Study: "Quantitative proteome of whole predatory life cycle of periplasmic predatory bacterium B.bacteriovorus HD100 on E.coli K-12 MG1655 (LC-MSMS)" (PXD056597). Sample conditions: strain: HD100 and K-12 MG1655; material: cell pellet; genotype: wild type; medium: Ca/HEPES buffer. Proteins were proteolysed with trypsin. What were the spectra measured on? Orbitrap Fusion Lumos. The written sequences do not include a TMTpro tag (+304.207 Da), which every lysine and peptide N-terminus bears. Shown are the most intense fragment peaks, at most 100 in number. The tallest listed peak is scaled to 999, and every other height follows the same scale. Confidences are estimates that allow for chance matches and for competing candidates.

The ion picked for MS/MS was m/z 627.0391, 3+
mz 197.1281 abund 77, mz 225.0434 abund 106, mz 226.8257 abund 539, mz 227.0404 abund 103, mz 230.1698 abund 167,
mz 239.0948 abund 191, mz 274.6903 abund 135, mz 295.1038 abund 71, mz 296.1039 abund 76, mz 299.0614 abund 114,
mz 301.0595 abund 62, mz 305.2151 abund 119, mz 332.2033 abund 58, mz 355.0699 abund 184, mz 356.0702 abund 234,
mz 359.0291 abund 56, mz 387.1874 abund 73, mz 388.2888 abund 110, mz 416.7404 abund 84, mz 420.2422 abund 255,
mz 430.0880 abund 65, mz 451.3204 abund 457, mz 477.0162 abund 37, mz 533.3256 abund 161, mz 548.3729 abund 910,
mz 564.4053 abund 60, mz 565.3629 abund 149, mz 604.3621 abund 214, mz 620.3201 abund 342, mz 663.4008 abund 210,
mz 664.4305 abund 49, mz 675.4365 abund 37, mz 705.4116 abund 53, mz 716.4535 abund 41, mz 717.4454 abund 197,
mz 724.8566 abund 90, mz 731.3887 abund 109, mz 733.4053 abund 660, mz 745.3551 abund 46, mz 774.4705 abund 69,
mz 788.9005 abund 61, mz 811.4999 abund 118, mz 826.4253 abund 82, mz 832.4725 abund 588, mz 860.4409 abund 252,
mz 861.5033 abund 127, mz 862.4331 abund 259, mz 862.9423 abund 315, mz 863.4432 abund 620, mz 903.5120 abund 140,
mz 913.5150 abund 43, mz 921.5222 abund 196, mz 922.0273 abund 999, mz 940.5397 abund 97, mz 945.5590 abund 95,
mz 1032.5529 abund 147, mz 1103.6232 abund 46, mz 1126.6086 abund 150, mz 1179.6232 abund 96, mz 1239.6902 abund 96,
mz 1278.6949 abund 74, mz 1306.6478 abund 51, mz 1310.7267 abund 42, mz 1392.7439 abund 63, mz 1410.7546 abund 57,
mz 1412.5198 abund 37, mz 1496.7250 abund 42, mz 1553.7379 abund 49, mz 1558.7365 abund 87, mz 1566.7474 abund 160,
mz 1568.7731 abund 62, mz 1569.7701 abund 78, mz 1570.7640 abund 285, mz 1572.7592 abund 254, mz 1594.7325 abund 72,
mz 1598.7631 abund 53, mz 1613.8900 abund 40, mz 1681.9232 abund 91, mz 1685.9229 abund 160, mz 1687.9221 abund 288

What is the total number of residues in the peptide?
The peptide has 12 residues.

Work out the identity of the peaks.
y1 +K (451.3204), y2 +P (548.3729), y2^2+ (274.6903), y3 +D (663.4008), y3^2+ (332.2033), b3 +GEE (620.3201), b4 +L (733.4053), b5 +V (832.4725), b6 +I (945.5590), b8 +TG (1103.6232), a4 (705.4116), TGID internal (387.1874), intact tag (305.2151)

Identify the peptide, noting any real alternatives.
GEELVITGIDPK
Conf.: 99%